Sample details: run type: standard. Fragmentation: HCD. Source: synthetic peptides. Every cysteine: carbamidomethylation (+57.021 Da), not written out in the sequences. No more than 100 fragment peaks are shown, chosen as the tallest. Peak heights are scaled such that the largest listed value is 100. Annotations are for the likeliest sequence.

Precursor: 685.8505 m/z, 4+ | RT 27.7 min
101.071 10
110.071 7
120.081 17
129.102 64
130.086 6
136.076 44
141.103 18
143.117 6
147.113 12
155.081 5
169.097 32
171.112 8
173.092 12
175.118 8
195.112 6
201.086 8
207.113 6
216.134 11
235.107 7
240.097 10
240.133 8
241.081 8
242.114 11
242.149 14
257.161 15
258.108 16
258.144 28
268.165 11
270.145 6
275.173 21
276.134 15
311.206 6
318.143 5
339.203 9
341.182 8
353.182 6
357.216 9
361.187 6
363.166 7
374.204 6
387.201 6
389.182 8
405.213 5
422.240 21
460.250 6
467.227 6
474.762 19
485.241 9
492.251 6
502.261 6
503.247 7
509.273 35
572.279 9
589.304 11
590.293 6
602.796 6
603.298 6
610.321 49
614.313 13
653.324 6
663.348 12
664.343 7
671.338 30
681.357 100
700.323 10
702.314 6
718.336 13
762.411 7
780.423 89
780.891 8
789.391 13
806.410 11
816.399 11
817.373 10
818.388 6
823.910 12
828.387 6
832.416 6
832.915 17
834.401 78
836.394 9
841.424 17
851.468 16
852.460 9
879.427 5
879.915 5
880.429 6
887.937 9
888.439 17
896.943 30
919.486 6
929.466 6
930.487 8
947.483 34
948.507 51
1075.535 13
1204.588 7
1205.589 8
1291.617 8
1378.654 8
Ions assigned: 101.071 (immonium Q), 120.081 (immonium F), 129.102 (y1-H2O), 130.086 (y1-NH3), 136.076 (immonium Y), 141.103 (PA-CO internal), 143.117 (AV-CO internal), 147.113 (y1), 155.081 (AT-H2O internal), 169.097 (PA internal), 171.112 (AV internal), 173.092 (AT internal), 207.113 (SF-CO internal), 216.134 (SK internal), 235.107 (SF internal), 240.097 (EQ-H2O internal), 242.149 (LQ internal), 257.161 (y2-H2O), 258.108 (EQ internal), 258.144 (y2-NH3), 268.165 (PAV internal), 275.173 (y2), 276.134 (FQ internal), 339.203 (b3-H2O), 341.182 (y6^2), 357.216 (b3), 363.166 (SFQ internal), 374.204 (SSKA internal), 405.213 (y3-NH3), 422.240 (y3), 474.762 (y9^2), 492.251 (y4-NH3), 509.273 (y4), 602.796 (b10^2), 603.298 (b10^2 iso1), 610.321 (y5), 614.313 (b5), 653.324 (b6-H2O), 663.348 (y6-H2O), 671.338 (b6), 681.357 (y6), 762.411 (y7-H2O), 780.423 (y7), 780.891 (b14-NH3^2), 789.391 (b14^2), 806.410 (a7), 816.399 (b7-H2O), 817.373 (b7-NH3), 823.910 (b15-H2O^2), 832.915 (b15^2), 834.401 (b7), 851.468 (y8), 887.937 (b16-H2O^2), 888.439 (b16-NH3^2), 896.943 (b16^2), 919.486 (a8), 929.466 (b8-H2O), 947.483 (b8), 948.507 (y9), 1075.535 (b9), 1204.588 (b10), 1205.589 (b10 iso1), 1291.617 (b11), 1378.654 (b12)
Potential peptides:
1. KVEQEGYLQESSKASQPAVATSFQK (confidence 99%)
Monoisotopic mass: 2739.3715 Da; Cleavages seen: 20 of 24; Neutral mass: 2739.373 Da; Order not fixed by the main ion series: K1-E3, Q4-E5, K13-A14